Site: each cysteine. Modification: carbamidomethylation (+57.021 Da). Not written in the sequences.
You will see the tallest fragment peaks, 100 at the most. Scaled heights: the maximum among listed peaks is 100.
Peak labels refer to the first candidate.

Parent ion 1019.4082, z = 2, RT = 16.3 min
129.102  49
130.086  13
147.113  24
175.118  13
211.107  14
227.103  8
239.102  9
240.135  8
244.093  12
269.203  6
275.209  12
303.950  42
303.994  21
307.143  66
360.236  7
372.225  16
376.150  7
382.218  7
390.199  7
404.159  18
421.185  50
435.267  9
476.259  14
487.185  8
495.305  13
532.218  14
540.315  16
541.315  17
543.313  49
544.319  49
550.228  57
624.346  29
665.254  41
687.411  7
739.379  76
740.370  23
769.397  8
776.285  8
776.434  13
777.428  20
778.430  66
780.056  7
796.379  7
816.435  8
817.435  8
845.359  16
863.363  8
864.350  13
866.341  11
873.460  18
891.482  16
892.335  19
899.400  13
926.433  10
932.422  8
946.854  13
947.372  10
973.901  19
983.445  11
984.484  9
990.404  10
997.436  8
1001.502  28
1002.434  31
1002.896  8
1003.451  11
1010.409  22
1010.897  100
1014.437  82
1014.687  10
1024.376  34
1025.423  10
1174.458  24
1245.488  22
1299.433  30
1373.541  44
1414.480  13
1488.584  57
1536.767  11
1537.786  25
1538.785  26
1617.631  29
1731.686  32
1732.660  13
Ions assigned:
  129.10 y1-H2O
  130.09 y1-NH3
  147.11 y1
  244.09 internal QD
  307.14 y2
  382.22 b4
  404.16 y3-NH3
  421.19 y3
  495.31 b5
  532.22 y4-H2O
  550.23 y4
  624.35 b6
  665.25 y5
  739.38 b7
  776.29 y6-NH3
  864.35 y7
  866.34 b15++
  899.40 b8
  1010.41 parent-H2O++
  1010.90 parent-NH3++
  1014.44 b9
  1024.38 y8
  1174.46 b10
  1245.49 b11
  1299.43 y10
  1373.54 b12
  1414.48 y11
  1488.58 b13
  1617.63 b14
  1731.69 b15
Sequence: RGPALEDCDCAQDENCK
Posterior probability: 0.99
PTMs: only the fixed ones | Formula: C77H124N26O33S3 | Monoisotopic mass: 2036.7986 Da | Precursor mass error: +1.6 ppm | Intensity explained: 54% | Bond coverage: 13 of 16 | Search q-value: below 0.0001 | Measured neutral mass: 2036.802 Da

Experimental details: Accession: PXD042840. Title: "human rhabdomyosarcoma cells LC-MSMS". This one is from Homo sapiens. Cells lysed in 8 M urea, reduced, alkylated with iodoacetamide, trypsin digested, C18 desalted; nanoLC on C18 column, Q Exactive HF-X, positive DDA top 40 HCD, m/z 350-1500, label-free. Sample details: strain: RD cell line; EV-A71 strain H; material: cells; medium: DMEM with 2% FBS; treatment: EV-A71 infection + Pien Tze Huang; dose: 20 µg/mL Pien Tze Huang; MOI 0.01; time: 24 h. The digest was prepared with trypsin. The technique used to fragment the peptides was HCD.